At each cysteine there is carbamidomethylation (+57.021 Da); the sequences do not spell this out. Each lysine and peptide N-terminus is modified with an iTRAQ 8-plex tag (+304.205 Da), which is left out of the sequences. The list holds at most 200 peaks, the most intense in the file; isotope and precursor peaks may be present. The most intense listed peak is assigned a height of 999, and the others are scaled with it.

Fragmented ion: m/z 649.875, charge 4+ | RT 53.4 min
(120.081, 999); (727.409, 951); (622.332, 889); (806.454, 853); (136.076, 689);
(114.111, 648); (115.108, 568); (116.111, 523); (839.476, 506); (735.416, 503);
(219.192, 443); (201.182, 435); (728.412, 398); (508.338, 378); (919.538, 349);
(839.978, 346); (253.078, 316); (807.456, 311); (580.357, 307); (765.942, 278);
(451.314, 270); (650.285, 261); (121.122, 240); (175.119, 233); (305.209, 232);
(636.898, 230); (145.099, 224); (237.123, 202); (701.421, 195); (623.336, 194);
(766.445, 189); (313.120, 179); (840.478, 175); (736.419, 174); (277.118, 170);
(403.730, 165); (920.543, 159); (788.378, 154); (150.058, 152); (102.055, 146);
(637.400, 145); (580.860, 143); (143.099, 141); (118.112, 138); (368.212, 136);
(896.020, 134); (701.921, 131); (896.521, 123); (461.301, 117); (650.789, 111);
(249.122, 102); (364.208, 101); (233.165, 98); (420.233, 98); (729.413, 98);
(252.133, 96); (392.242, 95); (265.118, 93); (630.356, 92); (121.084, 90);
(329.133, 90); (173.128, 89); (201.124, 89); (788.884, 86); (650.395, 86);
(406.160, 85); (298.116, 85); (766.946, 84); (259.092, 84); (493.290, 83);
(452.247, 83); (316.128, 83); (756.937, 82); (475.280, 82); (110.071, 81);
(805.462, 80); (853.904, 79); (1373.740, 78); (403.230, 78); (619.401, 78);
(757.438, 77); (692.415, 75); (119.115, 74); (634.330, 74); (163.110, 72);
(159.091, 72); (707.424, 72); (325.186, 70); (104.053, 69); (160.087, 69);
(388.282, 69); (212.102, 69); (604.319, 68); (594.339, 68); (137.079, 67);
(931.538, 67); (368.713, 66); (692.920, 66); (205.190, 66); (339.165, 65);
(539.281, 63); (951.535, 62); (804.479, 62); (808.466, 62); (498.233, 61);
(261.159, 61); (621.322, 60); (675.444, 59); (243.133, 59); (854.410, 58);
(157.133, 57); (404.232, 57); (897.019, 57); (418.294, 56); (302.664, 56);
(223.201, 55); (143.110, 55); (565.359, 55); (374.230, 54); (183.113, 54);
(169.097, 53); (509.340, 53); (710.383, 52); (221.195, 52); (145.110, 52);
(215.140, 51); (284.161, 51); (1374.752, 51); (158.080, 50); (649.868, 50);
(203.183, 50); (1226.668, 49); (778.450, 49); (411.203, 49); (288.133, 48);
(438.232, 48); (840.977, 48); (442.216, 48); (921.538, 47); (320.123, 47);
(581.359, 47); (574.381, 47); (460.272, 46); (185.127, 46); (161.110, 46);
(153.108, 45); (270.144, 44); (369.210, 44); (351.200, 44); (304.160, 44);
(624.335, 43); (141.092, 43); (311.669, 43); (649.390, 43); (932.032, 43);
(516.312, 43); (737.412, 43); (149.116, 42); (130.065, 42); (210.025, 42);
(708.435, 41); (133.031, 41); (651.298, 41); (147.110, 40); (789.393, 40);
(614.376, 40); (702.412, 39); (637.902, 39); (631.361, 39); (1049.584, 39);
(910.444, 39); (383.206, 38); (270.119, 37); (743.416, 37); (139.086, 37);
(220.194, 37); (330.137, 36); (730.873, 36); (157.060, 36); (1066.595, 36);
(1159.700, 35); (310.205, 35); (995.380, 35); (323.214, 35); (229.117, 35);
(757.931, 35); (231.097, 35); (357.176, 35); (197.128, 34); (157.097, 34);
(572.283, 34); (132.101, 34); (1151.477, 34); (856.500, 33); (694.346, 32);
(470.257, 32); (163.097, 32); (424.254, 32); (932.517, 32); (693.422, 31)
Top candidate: STELALFEEIKPNLVER
Chance of being right: 0.99
PTMs: only the fixed ones
Explained intensity: 54%
Backbone bonds with an ion: 16 of 16
Source protein: Ubiquitin carboxyl-terminal hydrolase 7 (C7M84_001656, A0A3R7ML36)
Cleavage: one end was not made by the enzyme
Residues the ladder does not order: none
Peak assignments:
727.409	y6+
622.332	b3+
806.454	b5+
114.111	reporter ion
115.108	reporter ion
116.111	reporter ion
839.476	y11++
735.416	b4+
728.412	y6+ 13C
919.538	b6+
839.978	y11++ 13C
807.456	b5+ 13C
580.357	y7++
765.942	y10++
121.122	reporter ion
175.119	y1+
636.898	y8++
701.421	y9++
623.336	b3+ 13C
766.445	y10++ 13C
840.478	y11++ 13C2
736.419	b4+ 13C
277.118	int(FE)
920.543	b6+ 13C
102.055	imm E
637.400	y8++ 13C
580.860	y7++ 13C
118.112	reporter ion
896.020	y12++
701.921	y9++ 13C
896.521	y12++ 13C
249.122	int(FE-CO)
364.208	y6++
233.165	int(LF-CO)
729.413	y6+ 13C2
392.242	b1+
630.356	y5+
201.124	int(VE-CO)
406.160	int(FEE)
766.946	y10++ 13C2
259.092	int(EE)
493.290	b2+
756.937	y10-H2O++
475.280	b2-H2O+
403.230	y3+
757.438	y10-H2O++ 13C
692.415	y9-H2O++
119.115	reporter ion
707.424	a4+
325.186	int(PNL)
212.102	int(PN)
604.319	b3-H2O+
594.339	a3+
931.538	y13++
692.920	y9-H2O++ 13C
804.479	int(EEIK)
261.159	int(LF)
243.133	int(EL)
157.133	int(LA-CO)
897.019	y12++ 13C2
710.383	y6-NH3+
215.140	int(EL-CO)
840.977	y11++ 13C3
921.538	b6+ 13C2
581.359	y7++ 13C2
185.127	int(LA)
304.160	y2+
624.335	b3+ 13C2
932.032	y13++ 13C
516.312	y4+
637.902	y8++ 13C2
631.361	y5+ 13C
1159.700	y7+
229.117	int(VE)
231.097	int(TE)
424.254	int(PNLV)
693.422	y9-H2O++ 13C2

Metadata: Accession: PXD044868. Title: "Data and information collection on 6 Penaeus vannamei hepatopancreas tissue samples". Biological source: Penaeus vannamei. Experimental condition: material: hepatopancreas; treatment: white spot syndrome virus infection; time: 12 h post infection. Proteins were subjected to digestion with trypsin. Run on Q Exactive HF.